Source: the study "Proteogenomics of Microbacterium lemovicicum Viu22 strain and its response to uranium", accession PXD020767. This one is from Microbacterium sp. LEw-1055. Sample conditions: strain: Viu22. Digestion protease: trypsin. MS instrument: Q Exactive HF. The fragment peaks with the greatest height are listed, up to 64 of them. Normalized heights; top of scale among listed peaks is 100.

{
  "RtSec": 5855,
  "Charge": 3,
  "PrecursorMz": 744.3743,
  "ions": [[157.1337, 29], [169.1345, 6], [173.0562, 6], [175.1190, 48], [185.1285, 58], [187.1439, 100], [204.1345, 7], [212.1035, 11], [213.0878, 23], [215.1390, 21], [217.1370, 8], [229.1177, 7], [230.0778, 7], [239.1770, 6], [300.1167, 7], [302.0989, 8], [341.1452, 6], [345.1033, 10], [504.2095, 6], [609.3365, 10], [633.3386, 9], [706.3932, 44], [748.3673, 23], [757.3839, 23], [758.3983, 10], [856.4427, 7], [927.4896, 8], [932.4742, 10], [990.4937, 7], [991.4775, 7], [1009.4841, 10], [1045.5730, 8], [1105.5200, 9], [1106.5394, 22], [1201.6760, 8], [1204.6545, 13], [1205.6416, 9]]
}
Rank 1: LRDTAEAVAAGADEIDMVIDR
Est. probability: 0.90
Modifications: none
Calculated monoisotopic mass: 2230.0900 Da
Share of listed intensity explained: 21%
Bonds covered: 7 of 20
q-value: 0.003
Residues the ladder does not order: L1-A7, V8-A9, A10-A12, E14-I15, M17-D20
Interpreted peaks:
175.1190  y1
748.3673  y6
757.3839  b7
633.3386  y5
1105.5200  y9
927.4896  b9
990.4937  y8